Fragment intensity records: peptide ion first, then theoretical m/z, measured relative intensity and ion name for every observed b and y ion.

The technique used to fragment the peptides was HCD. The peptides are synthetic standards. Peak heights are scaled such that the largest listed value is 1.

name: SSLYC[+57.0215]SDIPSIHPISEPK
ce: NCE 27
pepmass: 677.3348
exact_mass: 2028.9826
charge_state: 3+
m_z: [147.113,175.071,244.166,288.155,335.692,373.208,404.222,451.219,460.240,504.280,552.806,573.324,609.348,611.249,666.862,670.377,710.378,790.393,807.436,813.308,871.925,920.520,926.392,928.467,1007.552,1104.605,1217.689,1332.716,1419.748]
intensity: [0.045,0.138,0.359,0.456,0.011,0.011,0.033,0.169,0.044,0.029,0.954,0.022,0.339,0.129,0.154,0.405,0.647,1.000,0.193,0.044,0.609,0.033,0.026,0.068,0.072,0.859,0.047,0.017,0.040]
assignment: ["y1","b2","y2","b3","y6 2+","y3","y7 2+","b4","y4","y9 2+","y10 2+","y5","y11 2+","b5","y12 2+","y6","y13 2+","y14 2+","y7","b7","y15 2+","y8","b8","y16 2+","y9","y10","y11","y12","y13"]

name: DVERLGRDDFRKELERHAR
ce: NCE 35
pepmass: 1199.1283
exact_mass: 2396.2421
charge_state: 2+
m_z: [175.119,246.156,383.215,500.246,539.316,670.352,781.443,826.453,910.485,941.480,1056.507,1092.081,1112.073,1141.615]
intensity: [0.398,0.127,0.707,0.250,0.510,0.165,0.203,0.725,0.088,1.000,0.229,0.158,0.566,0.103]
assignment: ["y1","y2","y3","b4","y4","b6","y6","b7","y7","b8","b9","y17 2+","b18 2+","y18 2+"]

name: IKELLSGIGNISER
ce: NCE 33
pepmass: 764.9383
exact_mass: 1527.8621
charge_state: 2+
m_z: [175.119,242.186,304.162,371.229,391.194,484.313,504.278,597.397,618.321,675.342,684.429,708.396,741.451,788.426,845.448,854.535,932.480,1025.599,1045.564,1158.648,1287.690,1415.785]
intensity: [0.148,0.230,0.018,0.337,0.083,0.206,0.037,0.107,0.068,0.364,0.045,0.242,0.043,0.107,0.439,0.038,1.000,0.012,0.588,0.353,0.530,0.014]
assignment: ["y1","b2","y2","b3","y3","b4","y4","b5","y5","y6","b6","y13 2+","b7","y7","y8","b8","y9","b10","y10","y11","y12","y13"]

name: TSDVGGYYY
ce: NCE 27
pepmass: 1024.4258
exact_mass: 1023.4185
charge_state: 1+
m_z: [182.081,189.087,304.114,345.145,403.182,460.204,508.208,517.225,565.229,622.251,680.289,721.319,836.346,843.352,923.378]
intensity: [0.020,0.044,0.628,0.721,0.190,0.205,0.092,0.356,0.044,0.097,1.000,0.091,0.026,0.360,0.008]
assignment: ["y1","b2","b3","y2","b4","b5","y3","b6","y4","y5","b7","y6","y7","b8","y8"]

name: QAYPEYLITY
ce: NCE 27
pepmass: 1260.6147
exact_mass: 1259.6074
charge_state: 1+
m_z: [200.103,283.129,363.166,396.213,460.219,589.262,672.360,752.325,865.409,898.456,978.493,1061.519,1079.541]
intensity: [0.126,0.096,0.521,0.049,0.071,0.248,0.100,0.532,1.000,0.838,0.472,0.519,0.196]
assignment: ["b2","y2","b3","y3","b4","b5","y5","b6","b7","y7","b8","y8","b9"]

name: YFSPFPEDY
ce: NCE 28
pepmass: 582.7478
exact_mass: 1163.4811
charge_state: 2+
m_z: [182.081,297.108,311.139,398.171,523.203,642.292]
intensity: [1.000,0.225,0.114,0.132,0.657,0.127]
assignment: ["y1","y2","b2","b3","y4","b5"]

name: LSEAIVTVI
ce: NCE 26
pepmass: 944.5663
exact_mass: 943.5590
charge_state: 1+
m_z: [201.123,401.203,514.287,613.356,714.403,813.472]
intensity: [0.138,1.000,0.826,0.663,0.469,0.306]
assignment: ["b2","b4","b5","b6","b7","b8"]

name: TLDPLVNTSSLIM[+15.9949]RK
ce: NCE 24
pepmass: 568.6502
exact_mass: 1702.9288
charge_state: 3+
m_z: [215.139,330.166,533.290,540.303,563.333,582.824,639.366,639.371,687.892,745.406,763.449,801.948,850.482,951.529,1065.572,1164.641]
intensity: [0.178,0.135,0.029,0.004,0.005,0.046,0.032,0.032,0.733,1.000,0.007,0.043,0.007,0.004,0.031,0.006]
assignment: ["b2","b3","y9 2+","b5","y4","y10 2+","y11 2+","b6","y12 2+","y13 2+","y6","y14 2+","y7","y8","y9","y10"]